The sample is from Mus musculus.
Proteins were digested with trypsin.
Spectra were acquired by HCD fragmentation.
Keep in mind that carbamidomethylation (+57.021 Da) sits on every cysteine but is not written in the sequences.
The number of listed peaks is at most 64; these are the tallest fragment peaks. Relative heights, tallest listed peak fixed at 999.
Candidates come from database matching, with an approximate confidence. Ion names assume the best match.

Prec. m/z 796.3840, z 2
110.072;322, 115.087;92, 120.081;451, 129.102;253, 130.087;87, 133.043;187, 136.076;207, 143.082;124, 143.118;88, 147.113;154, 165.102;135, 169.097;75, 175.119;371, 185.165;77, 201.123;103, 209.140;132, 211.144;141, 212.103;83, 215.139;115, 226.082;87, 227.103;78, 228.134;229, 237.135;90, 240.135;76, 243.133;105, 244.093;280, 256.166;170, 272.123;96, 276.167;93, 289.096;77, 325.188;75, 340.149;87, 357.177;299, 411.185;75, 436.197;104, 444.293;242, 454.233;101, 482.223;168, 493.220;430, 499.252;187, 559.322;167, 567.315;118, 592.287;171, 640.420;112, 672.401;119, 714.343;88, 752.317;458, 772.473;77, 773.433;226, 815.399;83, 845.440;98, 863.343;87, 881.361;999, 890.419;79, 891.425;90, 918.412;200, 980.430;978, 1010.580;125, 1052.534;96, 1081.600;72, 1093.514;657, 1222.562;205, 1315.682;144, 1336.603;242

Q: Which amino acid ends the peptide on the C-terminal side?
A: Residue: arginine (R).

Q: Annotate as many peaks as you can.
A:
y1 +R 175.119
y2 +T 276.167
y3 +C 436.197
y4 +G 493.220
y5 +V 592.287
y6 +C 752.317
y7 +E 881.361
y8 +V 980.430
y9 +L 1093.514
y10 +E 1222.562
y11 +N 1336.603
b2 +AA 143.082
b3 +L 256.166
b5 +NE 499.252
y7-H2O 863.343
b5-NH3 482.223
a2 115.087
int(EL-CO) 215.139
int(NE-H2O) 226.082
int(LN) 228.134
int(EL) 243.133
int(NE) 244.093
int(LNE) 357.177
imm(C(cam)) 133.043

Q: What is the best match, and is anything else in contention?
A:
1) AALNELVECVGCTR, confident

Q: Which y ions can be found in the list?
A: y1, y2, y3, y4, y5, y6, y7, y8, y9, y10 and y11.

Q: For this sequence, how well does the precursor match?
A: Error +2.5 ppm vs. calculated m/z 796.3820.